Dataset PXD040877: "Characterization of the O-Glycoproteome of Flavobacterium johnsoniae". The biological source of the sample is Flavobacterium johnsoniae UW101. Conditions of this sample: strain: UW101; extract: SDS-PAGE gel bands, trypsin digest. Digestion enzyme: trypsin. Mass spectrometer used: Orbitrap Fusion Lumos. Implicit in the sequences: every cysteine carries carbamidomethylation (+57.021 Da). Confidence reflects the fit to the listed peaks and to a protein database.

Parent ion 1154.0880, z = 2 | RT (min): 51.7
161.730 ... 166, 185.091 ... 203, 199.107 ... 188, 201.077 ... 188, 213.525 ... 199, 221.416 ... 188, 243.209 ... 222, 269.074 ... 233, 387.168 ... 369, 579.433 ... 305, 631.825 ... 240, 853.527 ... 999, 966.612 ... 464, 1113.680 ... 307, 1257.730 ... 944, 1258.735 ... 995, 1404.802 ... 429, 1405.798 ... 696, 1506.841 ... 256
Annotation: 853.527 (y7), 966.612 (y8 +L), 1113.680 (y9 +F), 1257.730 (y11 +GS), 1404.802 (y12 +F), 1258.735 (y11 isotope), 1405.798 (y12 isotope)
Suggested sequence: GYTTYTDTFGSFLPIIQNLR
Estimated probability: 90%
Could also be: nothing close
Explained intensity: 64%
Backbone bonds with an ion: 5 of 19
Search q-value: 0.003
Organism: Flavobacterium johnsoniae
Measured neutral mass: 2306.161 Da
Termini: one end was not made by the enzyme